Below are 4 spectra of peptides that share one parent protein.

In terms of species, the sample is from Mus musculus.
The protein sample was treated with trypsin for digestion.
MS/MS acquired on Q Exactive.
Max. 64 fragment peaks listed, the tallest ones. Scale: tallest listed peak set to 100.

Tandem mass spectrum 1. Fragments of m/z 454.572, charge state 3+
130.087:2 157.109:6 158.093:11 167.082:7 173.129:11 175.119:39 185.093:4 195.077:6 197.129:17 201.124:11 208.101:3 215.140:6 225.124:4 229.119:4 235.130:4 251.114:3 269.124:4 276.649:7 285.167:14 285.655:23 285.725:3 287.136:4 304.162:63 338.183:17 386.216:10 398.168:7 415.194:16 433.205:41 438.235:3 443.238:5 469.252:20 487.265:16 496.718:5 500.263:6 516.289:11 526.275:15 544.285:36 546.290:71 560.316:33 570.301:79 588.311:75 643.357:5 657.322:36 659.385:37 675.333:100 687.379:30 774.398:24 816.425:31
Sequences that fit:
1. RQTTTVELEER	0.99
Explained peaks:
  175.119 y1
  304.162 y2
  433.205 y3
  546.290 y4
  675.333 y5
  774.398 y6
  285.167 b2
  386.216 b3
  487.265 b4
  588.311 b5
  687.379 b6
  816.425 b7
  157.109 y1-18
  158.093 y1-17
  287.136 y2-17
  415.194 y3-18
  208.101 y3-18^2
  657.322 y5-18
  469.252 b4-18
  235.130 b4-18^2
  570.301 b5-18
  285.655 b5-18^2
  560.316 a5
  659.385 a6
  173.129 internal TV-28
  201.124 internal TV
  229.119 internal VE

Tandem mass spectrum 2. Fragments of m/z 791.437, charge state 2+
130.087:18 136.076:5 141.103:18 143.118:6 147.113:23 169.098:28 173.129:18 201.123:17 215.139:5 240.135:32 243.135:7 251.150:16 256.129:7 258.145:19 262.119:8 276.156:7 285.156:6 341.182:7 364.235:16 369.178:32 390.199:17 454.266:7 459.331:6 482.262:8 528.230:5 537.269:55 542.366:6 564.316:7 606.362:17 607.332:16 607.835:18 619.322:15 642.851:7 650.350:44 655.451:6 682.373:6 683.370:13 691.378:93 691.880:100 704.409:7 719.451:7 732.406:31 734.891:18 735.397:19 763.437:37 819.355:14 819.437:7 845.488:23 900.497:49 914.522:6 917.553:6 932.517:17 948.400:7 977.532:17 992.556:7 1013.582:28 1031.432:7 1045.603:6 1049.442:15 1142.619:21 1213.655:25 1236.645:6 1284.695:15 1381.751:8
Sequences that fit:
1. LSPAAELHLIFNEK	0.99
Explained peaks:
  147.113 y1
  276.156 y2
  390.199 y3
  537.269 y4
  650.350 y5
  763.437 y6
  900.497 y7
  1013.582 y8
  1142.619 y9
  1213.655 y10
  607.332 y10^2
  1284.695 y11
  642.851 y11^2
  1381.751 y12
  691.378 y12^2
  734.891 y13^2
  201.123 b2
  682.373 b7
  819.437 b8
  932.517 b9
  1045.603 b10
  130.087 y1-17
  258.145 y2-18
  914.522 b9-18
  173.129 a2
  141.103 internal PA-28
  169.098 internal PA
  215.139 internal EL-28
  240.135 internal PAA
  243.135 internal EL
  251.150 internal LH
  256.129 internal SPA
  262.119 internal FN
  364.235 internal LHL
  369.178 internal PAAE
  482.262 internal PAAEL
  619.322 internal PAAELH
  607.835 y10^2+i
  691.880 y12^2+i
  735.397 y13^2+i

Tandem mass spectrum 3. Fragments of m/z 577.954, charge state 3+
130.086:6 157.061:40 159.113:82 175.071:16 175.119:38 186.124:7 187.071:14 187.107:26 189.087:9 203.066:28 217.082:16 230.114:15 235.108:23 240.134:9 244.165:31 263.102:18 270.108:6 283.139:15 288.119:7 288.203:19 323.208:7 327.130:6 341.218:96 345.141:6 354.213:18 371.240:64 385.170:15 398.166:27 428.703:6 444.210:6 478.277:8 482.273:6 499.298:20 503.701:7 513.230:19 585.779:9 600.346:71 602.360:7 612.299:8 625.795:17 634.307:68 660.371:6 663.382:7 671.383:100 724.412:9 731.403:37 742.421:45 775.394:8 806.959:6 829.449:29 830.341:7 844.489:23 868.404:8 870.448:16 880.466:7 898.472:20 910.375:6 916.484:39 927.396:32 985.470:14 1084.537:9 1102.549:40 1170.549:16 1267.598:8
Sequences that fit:
1. SVSEAGVGESSAATQPVR	0.99
Explained peaks:
  175.119 y1
  371.240 y3
  186.124 y3^2
  499.298 y4
  600.346 y5
  671.383 y6
  742.421 y7
  829.449 y8
  916.484 y9
  1102.549 y11
  187.107 b2
  354.213 y3-17
  482.273 y4-17
  724.412 y7-18
  898.472 y9-18
  1084.537 y11-18
  385.170 b4-18
  513.230 b6-18
  612.299 b7-18
  159.113 a2
  157.061 internal SS-18
  175.071 internal SS
  187.071 internal GE
  189.087 internal SE-28
  217.082 internal SE
  230.114 internal TQ
  270.108 internal SEA-18
  288.119 internal SEA
  345.141 internal SEAG

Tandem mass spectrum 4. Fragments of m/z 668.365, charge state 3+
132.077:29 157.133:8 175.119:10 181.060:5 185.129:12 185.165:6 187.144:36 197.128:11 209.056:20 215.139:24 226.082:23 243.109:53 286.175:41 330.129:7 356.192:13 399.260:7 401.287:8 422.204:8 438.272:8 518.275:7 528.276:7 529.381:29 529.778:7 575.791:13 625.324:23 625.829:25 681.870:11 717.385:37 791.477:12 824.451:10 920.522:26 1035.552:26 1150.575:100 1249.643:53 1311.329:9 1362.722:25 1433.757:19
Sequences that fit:
1. NQITLALVDDEFDKLLR	0.99
Explained peaks:
  175.119 y1
  401.287 y3
  529.381 y4
  791.477 y6
  920.522 y7
  1035.552 y8
  518.275 y8^2
  1150.575 y9
  575.791 y9^2
  1249.643 y10
  625.324 y10^2
  1362.722 y11
  681.870 y11^2
  1433.757 y12
  717.385 y12^2
  824.451 y14^2
  243.109 b2
  356.192 b3
  226.082 b2-17
  157.133 internal LA-28
  185.129 internal LA
  187.144 internal IT-28
  197.128 internal IT-18
  215.139 internal IT
  286.175 internal TLA
  330.129 internal VDD
  399.260 internal ITLA
  625.829 y10^2+i

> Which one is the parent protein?
Myomesin-3 (Myom3, A2ABU4).

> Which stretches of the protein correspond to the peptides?
RQTTTVELEER (87-97), SVSEAGVGESSAATQPVR (677-694), LSPAAELHLIFNEK (1033-1046), NQITLALVDDEFDKLLR (1091-1107).

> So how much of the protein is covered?
The protein has 1439 residues and they cover 60 of them (4%).